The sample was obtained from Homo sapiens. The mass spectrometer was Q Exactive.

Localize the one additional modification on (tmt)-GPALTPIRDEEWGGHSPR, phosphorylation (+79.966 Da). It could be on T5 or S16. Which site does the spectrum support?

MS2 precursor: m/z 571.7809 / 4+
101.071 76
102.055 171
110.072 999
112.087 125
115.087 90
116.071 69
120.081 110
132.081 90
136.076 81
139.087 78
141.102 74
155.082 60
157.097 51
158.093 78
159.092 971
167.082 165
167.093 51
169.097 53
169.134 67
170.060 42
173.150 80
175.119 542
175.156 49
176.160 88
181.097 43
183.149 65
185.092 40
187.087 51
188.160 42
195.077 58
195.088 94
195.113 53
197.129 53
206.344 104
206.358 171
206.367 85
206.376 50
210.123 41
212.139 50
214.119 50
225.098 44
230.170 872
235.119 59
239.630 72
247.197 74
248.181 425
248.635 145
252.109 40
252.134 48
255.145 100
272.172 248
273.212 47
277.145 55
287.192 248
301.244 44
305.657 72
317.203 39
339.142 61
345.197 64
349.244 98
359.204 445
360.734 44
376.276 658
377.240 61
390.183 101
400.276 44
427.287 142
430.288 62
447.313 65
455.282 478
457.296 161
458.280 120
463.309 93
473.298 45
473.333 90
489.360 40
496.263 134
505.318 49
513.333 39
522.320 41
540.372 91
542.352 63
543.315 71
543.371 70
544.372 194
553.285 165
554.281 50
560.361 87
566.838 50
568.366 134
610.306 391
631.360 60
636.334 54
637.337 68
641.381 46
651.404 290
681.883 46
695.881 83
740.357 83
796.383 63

The ion evidence from y3 at 359.204, y5 at 553.285 and y6 at 610.306 matches a modified T5 and not a modification on S16. The answer is T5, corresponding to (tmt)-GPALT(ph)PIRDEEWGGHSPR.

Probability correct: 0.99
Peak identities:
* 102.055 = immonium E
* 110.072 = immonium H
* 112.087 = immonium R-NH3
* 141.102 = internal-PA-CO
* 157.097 = internal-SP-CO
* 158.093 = y1-NH3
* 159.092 = immonium W
* 167.082 = internal-SP-H2O
* 167.093 = internal-GH-CO
* 169.097 = internal-PA
* 175.119 = y1
* 185.092 = internal-SP
* 195.088 = internal-GH
* 225.098 = internal-HS
* 230.170 = intact tag
* 239.630 = y4-H2O++
* 248.635 = y4++
* 252.109 = internal-GGH
* 255.145 = y2-NH3
* 272.172 = y2
* 277.145 = y5++
* 287.192 = b1
* 305.657 = y6++
* 339.142 = internal-GGHS
* 359.204 = y3
* 390.183 = y7-NH3++
* 427.287 = a3
* 455.282 = b3
* 496.263 = y4
* 540.372 = a4
* 553.285 = y5
* 554.281 = y5 13C
* 566.838 = b9-H3PO4++
* 568.366 = b4
* 610.306 = y6
* 631.360 = b10-H3PO4++
* 651.404 = b5-H3PO4
* 695.881 = b11-H3PO4++
* 740.357 = internal-PIRDEE
* 796.383 = y7